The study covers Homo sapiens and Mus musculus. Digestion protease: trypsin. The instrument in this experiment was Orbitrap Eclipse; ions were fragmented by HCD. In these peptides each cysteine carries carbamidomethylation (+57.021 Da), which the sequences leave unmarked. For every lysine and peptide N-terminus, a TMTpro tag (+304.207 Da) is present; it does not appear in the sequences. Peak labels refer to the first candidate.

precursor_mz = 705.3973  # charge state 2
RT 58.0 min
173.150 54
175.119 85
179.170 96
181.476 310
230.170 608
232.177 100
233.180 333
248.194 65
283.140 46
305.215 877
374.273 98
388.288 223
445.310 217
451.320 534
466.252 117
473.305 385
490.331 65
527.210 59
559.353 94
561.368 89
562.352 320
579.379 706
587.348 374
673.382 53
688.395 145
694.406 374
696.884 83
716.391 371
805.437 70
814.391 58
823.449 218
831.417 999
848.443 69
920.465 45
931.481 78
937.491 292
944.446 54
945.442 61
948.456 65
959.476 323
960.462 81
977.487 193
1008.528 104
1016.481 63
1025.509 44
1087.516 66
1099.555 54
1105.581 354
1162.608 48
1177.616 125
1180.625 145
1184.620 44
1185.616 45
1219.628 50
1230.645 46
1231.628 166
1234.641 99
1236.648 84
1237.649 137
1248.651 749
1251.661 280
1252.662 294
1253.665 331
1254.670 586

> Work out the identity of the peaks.
305.22: tag ion; 374.27: a1+; 445.31: a2+; 451.32: y1+; 473.31: b2+; 559.35: a3+; 561.37: y2-H2O+; 562.35: y2-NH3+; 579.38: y2+; 587.35: b3+; 688.40: a4+; 694.41: y3+; 696.88: prec-NH3++; 716.39: b4+; 805.44: y4-H2O+; 814.39: b5-NH3+; 823.45: y4+; 831.42: b5+; 920.47: y5-NH3+; 931.48: a6+; 937.49: y5+; 959.48: b6+; 1008.53: y6+

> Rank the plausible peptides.
PANEDQK, probability 0.99